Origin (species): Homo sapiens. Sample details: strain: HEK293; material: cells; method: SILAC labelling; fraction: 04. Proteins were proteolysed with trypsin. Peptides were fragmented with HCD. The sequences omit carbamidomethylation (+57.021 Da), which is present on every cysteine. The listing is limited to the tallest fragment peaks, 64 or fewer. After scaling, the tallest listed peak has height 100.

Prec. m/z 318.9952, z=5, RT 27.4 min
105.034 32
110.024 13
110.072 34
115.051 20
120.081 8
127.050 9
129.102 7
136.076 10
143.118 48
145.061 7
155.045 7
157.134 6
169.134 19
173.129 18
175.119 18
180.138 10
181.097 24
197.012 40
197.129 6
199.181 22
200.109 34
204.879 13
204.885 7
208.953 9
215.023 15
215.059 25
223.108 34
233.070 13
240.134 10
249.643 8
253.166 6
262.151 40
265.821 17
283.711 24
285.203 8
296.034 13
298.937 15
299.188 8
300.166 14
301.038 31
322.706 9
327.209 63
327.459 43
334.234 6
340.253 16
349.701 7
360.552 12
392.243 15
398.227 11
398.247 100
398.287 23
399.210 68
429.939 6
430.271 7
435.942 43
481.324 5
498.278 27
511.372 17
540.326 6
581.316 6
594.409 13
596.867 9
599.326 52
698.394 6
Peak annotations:
175.119,y1 +R
262.151,y2 +S
399.210,y3 +H
200.109,y3++
498.278,y4 +V
249.643,y4++
599.326,y5 +T
300.166,y5++
698.394,y6 +V
349.701,y6++
398.227,y7++ +P
265.821,y7+++
540.326,y9++ +RK
360.552,y9+++
435.942,y11+++ +II
581.316,y5-H2O
155.045,b2-H2O
145.061,a2
169.134,int PV-CO
197.129,int PV
285.203,int RK
398.287,int IRK
481.324,int RKPV
511.372,int IIRK
110.072,H immonium
Ranking:
1) DGLIIRKPVTVHSR, 99%
Elemental formula: C70H123N23O19; Theoretical neutral mass: 1589.9366 Da; Matched intensity: 39%; Backbone bonds with an ion: 9 of 13; Protein match: Large ribosomal subunit protein eL19 (RPL19, P84098); Residues: 47-60; Measured neutral mass: 1589.940 Da; Order not shown by the fragments: D1-L3, R6-K7